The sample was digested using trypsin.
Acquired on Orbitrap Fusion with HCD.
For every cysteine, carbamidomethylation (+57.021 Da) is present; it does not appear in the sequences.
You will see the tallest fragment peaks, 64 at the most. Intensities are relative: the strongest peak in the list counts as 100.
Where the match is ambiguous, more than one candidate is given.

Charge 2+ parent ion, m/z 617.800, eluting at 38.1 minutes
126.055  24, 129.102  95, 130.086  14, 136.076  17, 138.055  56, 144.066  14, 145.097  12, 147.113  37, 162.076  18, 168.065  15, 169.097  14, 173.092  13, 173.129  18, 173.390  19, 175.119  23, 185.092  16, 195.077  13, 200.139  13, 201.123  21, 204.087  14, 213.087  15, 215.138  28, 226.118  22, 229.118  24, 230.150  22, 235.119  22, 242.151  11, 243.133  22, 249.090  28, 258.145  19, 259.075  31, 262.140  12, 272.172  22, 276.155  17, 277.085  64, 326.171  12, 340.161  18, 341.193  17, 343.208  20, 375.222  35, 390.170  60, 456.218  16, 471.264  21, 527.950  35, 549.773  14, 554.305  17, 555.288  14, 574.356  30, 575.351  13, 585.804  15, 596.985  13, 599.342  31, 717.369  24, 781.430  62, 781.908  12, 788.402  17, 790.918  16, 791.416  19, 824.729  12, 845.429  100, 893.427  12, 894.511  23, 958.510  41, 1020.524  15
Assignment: M(+15.99)EIGAVM(+15.99)GAAPR
Probability: 0.99
Mods: oxidation on M1 and oxidation on M7; Chemical formula: C50H87N15O17S2; Intensity explained: 38%; Bond coverage: 8 of 11; Precursor neutral mass: 1233.585 Da; Order not fixed by the main ion series: M1-E2, V6-M7, G8-A9
Interpreted peaks:
- 175.119: y(1)
- 213.087: b(2)-CH4SO
- 242.151: internal IGA
- 249.090: a(2)
- 259.075: b(2)-H2O
- 272.172: y(2)
- 277.085: b(2)
- 326.171: b(3)-CH4SO
- 343.208: y(3)
- 390.170: b(3)
- 471.264: y(5)
- 554.305: y(6)-CH4SO
- 717.369: y(7)
- 781.430: y(9)-CH4SO
- 788.402: y(8)
- 845.429: y(9)
- 894.511: y(10)-CH4SO
- 958.510: y(10)